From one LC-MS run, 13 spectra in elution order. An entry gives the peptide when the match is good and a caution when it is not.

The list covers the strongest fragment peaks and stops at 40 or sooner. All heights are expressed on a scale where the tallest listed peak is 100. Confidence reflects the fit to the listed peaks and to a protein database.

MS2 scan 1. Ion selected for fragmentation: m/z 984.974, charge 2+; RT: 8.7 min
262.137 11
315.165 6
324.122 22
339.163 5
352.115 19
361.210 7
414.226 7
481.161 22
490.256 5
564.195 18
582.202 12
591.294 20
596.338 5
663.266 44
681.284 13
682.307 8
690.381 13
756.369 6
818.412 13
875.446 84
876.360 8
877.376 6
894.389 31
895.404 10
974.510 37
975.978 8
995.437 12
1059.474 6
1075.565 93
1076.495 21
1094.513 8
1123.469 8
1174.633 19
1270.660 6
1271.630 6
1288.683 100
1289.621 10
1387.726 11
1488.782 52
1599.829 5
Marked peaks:
  262.137 y2 +DK
  361.210 y3 +V
  490.256 y4 +E
  591.294 y5 +T
  818.412 y7 +QV
  875.446 y8 +G
  974.510 y9 +V
  1075.565 y10 +T
  1174.633 y11 +V
  1288.683 y12 +N
  1387.726 y13 +V
  1488.782 y14 +T
  352.115 b3 +C(triox)SL
  481.161 b4 +E
  582.202 b5 +T
  681.284 b6 +V
  894.389 b8 +NV
  995.437 b9 +T
  1094.513 b10 +V
  1270.660 y12-H2O
  1271.630 y12-NH3
  1599.829 y15-H2O
  564.195 b5-H2O
  663.266 b6-H2O
  876.360 b8-H2O
  877.376 b8-NH3
  1076.495 b10-H2O
  324.122 a3
  975.978 prec-H2O++
  315.165 int. TVN
Interpretation: C(triox)SLETVNVTVGQVTEVDK
Posterior probability: 0.85
Other contenders: -
Share of listed intensity explained: 90%

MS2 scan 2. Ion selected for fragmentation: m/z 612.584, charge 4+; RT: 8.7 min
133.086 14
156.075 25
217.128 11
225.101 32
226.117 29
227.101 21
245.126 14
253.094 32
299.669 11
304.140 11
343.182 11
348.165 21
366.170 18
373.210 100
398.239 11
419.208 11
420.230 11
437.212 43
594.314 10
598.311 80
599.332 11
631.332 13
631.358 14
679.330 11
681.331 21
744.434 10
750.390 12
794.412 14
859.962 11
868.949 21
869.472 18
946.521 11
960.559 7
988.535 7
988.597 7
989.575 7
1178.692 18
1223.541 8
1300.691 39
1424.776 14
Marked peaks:
  373.210 y3 +PEK
  598.311 y5 +PQ
  299.669 y5++
  253.094 b2 +N(deam)H
  366.170 b3 +L
  437.212 b4 +A
  681.331 b6 +PF
  794.412 b7 +L
  1424.776 b13
  868.949 b17++
  348.165 b3-H2O
  419.208 b4-H2O
  859.962 b17-H2O++
  225.101 a2
  226.117 int. PQ
  227.101 int. PE
  245.126 int. PF
  631.358 int. PSHPVI
Interpretation: N(deam)HLAPFLPSHPVIPTGGIPQPEK
Posterior probability: 0.90
Other contenders: -
Share of listed intensity explained: 64%

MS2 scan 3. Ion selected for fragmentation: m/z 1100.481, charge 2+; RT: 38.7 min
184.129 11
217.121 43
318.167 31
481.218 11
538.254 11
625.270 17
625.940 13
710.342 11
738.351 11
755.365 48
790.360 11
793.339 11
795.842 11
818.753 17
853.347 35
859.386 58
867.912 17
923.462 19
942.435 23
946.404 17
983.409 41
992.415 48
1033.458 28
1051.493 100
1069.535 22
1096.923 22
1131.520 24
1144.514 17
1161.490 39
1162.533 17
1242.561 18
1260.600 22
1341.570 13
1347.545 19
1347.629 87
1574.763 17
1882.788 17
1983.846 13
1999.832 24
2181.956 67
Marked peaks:
  217.121 y2 +PT
  318.167 y3 +T
  538.254 y5 +GY
  859.386 y8 +PSH
  1033.458 y10 +SS
  1260.600 y12 +VQ
  1347.629 y13 +S
  1574.763 y15 +NI
  853.347 b8
  1341.570 b13
  1882.788 b18
  1983.846 b19 +T
  992.415 b19++
  1242.561 y12-H2O
  755.365 b8-H3PO4
  1069.535 b11-H3PO4
  983.409 b19-H2O++
  1051.493 prec-H3PO4++
Interpretation: T(ph)VGSSNNISVQSSPSHGYTPT
Posterior probability: 0.40
Other contenders: TVGS(ph)SNNISVQSSPSHGYTPT (prob. 0.30); TVGSS(ph)NNISVQSSPSHGYTPT (prob. 0.20)
The peaks do not settle the modification site.

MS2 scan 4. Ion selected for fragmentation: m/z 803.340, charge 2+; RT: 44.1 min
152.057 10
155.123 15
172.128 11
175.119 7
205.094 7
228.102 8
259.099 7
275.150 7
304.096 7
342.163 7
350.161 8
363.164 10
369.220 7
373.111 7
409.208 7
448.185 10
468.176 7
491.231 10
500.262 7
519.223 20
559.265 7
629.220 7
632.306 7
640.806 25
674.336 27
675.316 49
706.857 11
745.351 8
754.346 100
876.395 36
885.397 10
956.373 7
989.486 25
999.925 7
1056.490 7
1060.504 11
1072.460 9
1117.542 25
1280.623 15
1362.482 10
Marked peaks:
  175.119 y1 +R
  674.336 y5
  876.395 y7 +SD
  989.486 y8 +L
  1060.504 y9 +A
  1117.542 y10 +G
  559.265 y10++
  1280.623 y11 +Y
  640.806 y11++
  675.316 y12-H3PO4++
  228.102 b3-H3PO4
  448.185 b5-H3PO4
  519.223 b6-H3PO4
  632.306 b7-H3PO4
  754.346 prec-H3PO4++
Interpretation: SAS(ph)YGALSDHQFSR
Posterior probability: 0.90
Other contenders: S(ph)ASYGALSDHQFSR (prob. 0.10)
The peaks do not settle the modification site.
Share of listed intensity explained: 64%

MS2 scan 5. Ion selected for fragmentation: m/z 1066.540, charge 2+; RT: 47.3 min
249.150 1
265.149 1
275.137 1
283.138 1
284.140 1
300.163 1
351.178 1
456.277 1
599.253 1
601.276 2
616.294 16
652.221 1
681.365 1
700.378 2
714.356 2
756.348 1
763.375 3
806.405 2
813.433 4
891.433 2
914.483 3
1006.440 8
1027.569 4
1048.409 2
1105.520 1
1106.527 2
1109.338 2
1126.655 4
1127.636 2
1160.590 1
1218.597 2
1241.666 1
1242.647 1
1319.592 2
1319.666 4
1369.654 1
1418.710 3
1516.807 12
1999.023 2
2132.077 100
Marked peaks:
  616.294 y6
  763.375 y7 +F
  891.433 y8 +Q
  1006.440 y9 +D
  1105.520 y10 +V
  1218.597 y11 +L
  1319.666 y12 +T
  1418.710 y13 +V
  601.276 b5
  714.356 b6 +I
  813.433 b7 +V
  914.483 b8 +T
  1027.569 b9 +L
  1126.655 b10 +V
  1241.666 b11 +D
  1516.807 b13 +QF
  1999.023 b18
  2132.077 prec
  283.138 int. PGQ
Interpretation: IKDEDIVTLVDQFPGQSID
Posterior probability: 0.99
Other contenders: -
Share of listed intensity explained: 85%

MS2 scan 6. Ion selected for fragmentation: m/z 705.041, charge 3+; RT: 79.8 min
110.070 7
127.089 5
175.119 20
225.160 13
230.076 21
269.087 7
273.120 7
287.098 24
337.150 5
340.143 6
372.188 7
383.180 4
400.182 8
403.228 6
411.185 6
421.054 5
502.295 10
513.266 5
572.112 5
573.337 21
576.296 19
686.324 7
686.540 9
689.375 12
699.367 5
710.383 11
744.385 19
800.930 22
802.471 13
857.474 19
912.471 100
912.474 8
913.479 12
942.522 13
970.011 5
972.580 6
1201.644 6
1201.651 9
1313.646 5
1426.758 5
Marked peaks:
  175.119 y1 +R
  403.228 y3 +ID
  502.295 y4 +V
  573.337 y5 +A
  710.383 y6 +H
  744.385 y12++
  800.930 y13++ +L
  857.474 y14++ +L
  942.522 y16++ +GL
  230.076 b2 +DN
  287.098 b3 +G
  400.182 b4 +L
  513.266 b5 +L
  912.474 b16++
  970.011 b17++ +D
  273.120 y2-NH3
  269.087 b3-H2O
  372.188 a4
  699.367 prec-NH3+++
  110.070 imm H
Interpretation: DNGLLLH(ox)IHRAM(ox)HAVIDR
Posterior probability: 0.30
Other contenders: DNGLLLHIH(ox)RAM(ox)HAVIDR (prob. 0.30); DNGLLLHIHRAM(ox)H(ox)AVIDR (prob. 0.05)
The peaks do not settle the modification site.

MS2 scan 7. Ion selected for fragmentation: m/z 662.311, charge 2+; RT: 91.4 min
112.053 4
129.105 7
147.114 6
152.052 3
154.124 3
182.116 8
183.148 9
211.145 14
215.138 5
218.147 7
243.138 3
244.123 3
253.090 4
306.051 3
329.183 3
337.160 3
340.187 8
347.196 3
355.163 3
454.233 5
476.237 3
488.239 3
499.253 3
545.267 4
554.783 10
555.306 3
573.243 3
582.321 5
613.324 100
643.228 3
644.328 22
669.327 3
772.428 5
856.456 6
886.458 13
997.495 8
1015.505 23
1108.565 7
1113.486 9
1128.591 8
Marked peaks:
  147.114 y1 +K
  218.147 y2 +A
  347.196 y3 +E
  476.237 y4 +E
  643.228 y5 +S(ph)
  1113.486 y9
  211.145 b2 +PL
  340.187 b3 +E
  454.233 b4 +N
  582.321 b5 +K
  329.183 y3-H2O
  545.267 y5-H3PO4
  644.328 y6-H3PO4
  772.428 y7-H3PO4
  886.458 y8-H3PO4
  1015.505 y9-H3PO4
  1128.591 y10-H3PO4
  183.148 a2
  613.324 prec-H3PO4++
Interpretation: PLENKVS(ph)EEAK
Posterior probability: 0.99
Other contenders: -
Share of listed intensity explained: 72%

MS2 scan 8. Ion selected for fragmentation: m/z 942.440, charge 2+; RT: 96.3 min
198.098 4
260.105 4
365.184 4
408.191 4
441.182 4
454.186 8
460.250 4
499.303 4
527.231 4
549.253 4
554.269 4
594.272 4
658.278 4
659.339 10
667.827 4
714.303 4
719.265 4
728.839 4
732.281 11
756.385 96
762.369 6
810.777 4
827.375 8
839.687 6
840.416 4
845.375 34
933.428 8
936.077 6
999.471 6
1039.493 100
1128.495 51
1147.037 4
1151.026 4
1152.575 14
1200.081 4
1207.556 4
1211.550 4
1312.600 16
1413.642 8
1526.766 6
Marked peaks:
  659.339 y5
  756.385 y6 +P
  1039.493 y9 +PGE
  1152.575 y10 +L
  1312.600 y11 +C(cam)
  1413.642 y12 +T
  1526.766 y13 +L
  845.375 b8
  999.471 b10 +PG
  1128.495 b11 +E
  454.186 b5-NH3
  827.375 b8-H2O
  1207.556 b12-H2O
  933.428 prec-H2O++
Interpretation: N(deam)GGQLTC(cam)LPGEPPC(cam)LNR
Posterior probability: 0.90
Other contenders: -
Share of listed intensity explained: 76%

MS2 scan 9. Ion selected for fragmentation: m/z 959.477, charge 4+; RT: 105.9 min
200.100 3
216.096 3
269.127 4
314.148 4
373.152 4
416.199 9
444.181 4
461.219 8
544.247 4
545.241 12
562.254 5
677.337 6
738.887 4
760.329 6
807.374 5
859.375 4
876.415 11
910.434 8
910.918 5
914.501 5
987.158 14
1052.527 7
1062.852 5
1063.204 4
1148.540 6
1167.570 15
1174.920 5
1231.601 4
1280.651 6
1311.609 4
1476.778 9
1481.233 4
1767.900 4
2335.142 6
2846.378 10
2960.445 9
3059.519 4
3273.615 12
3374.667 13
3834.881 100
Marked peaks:
  1052.527 y9
  1167.570 y10 +D
  1280.651 y11 +L
  1476.778 y13 +PV
  738.887 y13++
  1767.900 y16 +GYA
  2335.142 y22
  2846.378 y26
  987.158 y27+++ +I
  1062.852 y29+++ +QV
  3273.615 y30 +S
  3374.667 y31 +T
  200.100 b3 +GAA
  314.148 b4 +N
  461.219 b5 +F
  562.254 b6 +T
  876.415 b9 +SQV
  444.181 b5-NH3
  544.247 b6-H2O
  545.241 b6-NH3
  760.329 b8-NH3
  1231.601 b12-H2O
  3834.881 prec
Interpretation: GAANFTSQVIIM(ox)NHPGQIGN(deam)GYAPVLDC(cam)HTSHIAVK
Posterior probability: 0.55
Other contenders: GAANFTSQVIIM(ox)NHPGQIGNGYAPVLDC(cam)HTSHIAVK as its M+1 isotope (prob. 0.20); GAANFTSQVIIM(ox)NHPGQ(deam)IGNGYAPVLDC(cam)HTSHIAVK (prob. 0.05)

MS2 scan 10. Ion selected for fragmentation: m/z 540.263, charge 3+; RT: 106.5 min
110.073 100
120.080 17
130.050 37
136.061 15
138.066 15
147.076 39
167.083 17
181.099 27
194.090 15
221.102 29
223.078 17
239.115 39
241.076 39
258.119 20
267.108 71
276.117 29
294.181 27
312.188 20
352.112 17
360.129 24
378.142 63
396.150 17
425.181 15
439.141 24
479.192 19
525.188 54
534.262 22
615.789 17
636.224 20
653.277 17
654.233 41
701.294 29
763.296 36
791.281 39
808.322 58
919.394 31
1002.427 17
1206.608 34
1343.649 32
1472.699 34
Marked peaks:
  147.076 y1 +Q
  276.117 y2 +E
  267.108 b2 +HE
  396.150 b3 +E
  525.188 b4 +E
  654.233 b5 +E
  791.281 b6 +H
  919.394 b7 +K
  615.789 b10++ +PTL
  1343.649 b11 +L
  1472.699 b12 +E
  130.050 y1-NH3
  1206.608 y10-NH3
  378.142 b3-H2O
  636.224 b5-H2O
  239.115 a2
  763.296 a6
  534.262 prec-H2O+++
  110.073 imm H
Interpretation: HEEEEHKPTLLEQ
Posterior probability: 0.99
Other contenders: -
Share of listed intensity explained: 61%

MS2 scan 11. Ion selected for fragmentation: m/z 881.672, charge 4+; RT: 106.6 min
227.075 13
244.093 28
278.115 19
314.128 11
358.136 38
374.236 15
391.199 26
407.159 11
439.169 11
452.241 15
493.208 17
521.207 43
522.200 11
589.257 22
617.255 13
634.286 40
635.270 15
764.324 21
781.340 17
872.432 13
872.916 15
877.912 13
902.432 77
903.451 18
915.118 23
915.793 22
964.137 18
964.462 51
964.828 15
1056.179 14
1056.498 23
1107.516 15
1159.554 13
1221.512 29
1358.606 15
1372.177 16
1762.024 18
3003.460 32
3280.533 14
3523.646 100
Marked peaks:
  374.236 y4
  1358.606 y12
  872.916 y16++
  1372.177 y25++
  915.118 y25+++
  964.137 y26+++ +F
  3003.460 y27 +L
  1056.179 y28+++ +Y
  3280.533 y29 +N
  244.093 b2 +NE
  358.136 b3 +N
  521.207 b4 +Y
  634.286 b5 +L
  781.340 b6 +F
  902.432 y8-H2O
  617.255 b5-NH3
  764.324 b6-NH3
  493.208 a4
  3523.646 prec
  278.115 int. NY
  391.199 int. NYL
  407.159 int. ENY
Interpretation: NENYLFPDTIGHHIQSVTVHDGEW(ox)DTQGGIK
Posterior probability: 0.35
Other contenders: NENYLFPDTIGHHIQSVTVH(ox)DGEWDTQGGIK (prob. 0.05)
The peaks do not settle the modification site.

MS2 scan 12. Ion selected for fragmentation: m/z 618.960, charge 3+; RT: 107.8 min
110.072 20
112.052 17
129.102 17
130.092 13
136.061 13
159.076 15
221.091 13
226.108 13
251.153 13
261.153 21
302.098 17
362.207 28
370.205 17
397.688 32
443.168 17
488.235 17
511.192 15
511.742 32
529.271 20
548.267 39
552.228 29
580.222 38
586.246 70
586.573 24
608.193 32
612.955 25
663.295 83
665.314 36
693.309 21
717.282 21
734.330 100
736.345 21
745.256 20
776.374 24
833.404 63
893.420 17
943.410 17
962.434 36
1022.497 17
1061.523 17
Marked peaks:
  261.153 y2 +NK
  362.207 y3 +T
  548.267 y5 +GE
  663.295 y6 +D
  734.330 y7 +A
  833.404 y8 +V
  962.434 y9 +E
  1061.523 y10 +V
  159.076 b2 +GT
  443.168 b4 +M(ox)H
  580.222 b5 +H
  693.309 b6 +L
  397.688 b7++ +T
  893.420 b8 +V
  511.742 b9++ +E
  129.102 y1-H2O
  665.314 a6
  612.955 prec-H2O+++
  302.098 int. DGE
  110.072 imm H
Interpretation: GTM(ox)HHLTVEVADGETNK
Posterior probability: 0.90
Other contenders: GTMH(ox)HLTVEVADGETNK (prob. 0.05)
The peaks do not settle the modification site.
Share of listed intensity explained: 61%

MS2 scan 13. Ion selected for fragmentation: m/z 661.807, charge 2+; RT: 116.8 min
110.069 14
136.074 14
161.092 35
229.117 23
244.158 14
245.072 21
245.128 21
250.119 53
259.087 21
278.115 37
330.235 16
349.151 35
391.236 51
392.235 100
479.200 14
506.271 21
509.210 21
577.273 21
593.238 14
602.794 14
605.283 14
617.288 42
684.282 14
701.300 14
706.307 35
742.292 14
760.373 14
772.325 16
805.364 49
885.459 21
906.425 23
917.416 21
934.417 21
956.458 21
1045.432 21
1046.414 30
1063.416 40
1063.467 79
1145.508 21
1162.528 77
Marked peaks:
  161.092 y2 +AA
  278.115 b2 +NY
  349.151 b3 +A
  706.307 b6 +LDE
  805.364 b7 +V
  934.417 b8 +E
  1063.467 b9 +E
  1162.528 b10 +V
  956.458 y9-H2O
  1145.508 b10-NH3
  250.119 a2
  906.425 a8
  229.117 int. LD
  136.074 imm Y
Interpretation: NYALDEVEEVAA
Posterior probability: 0.99
Other contenders: -
Share of listed intensity explained: 46%

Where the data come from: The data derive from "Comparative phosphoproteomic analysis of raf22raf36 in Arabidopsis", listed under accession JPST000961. The sample derives from Arabidopsis thaliana. The enzyme used for digestion was trypsin. For these measurements the instrument was TripleTOF 5600.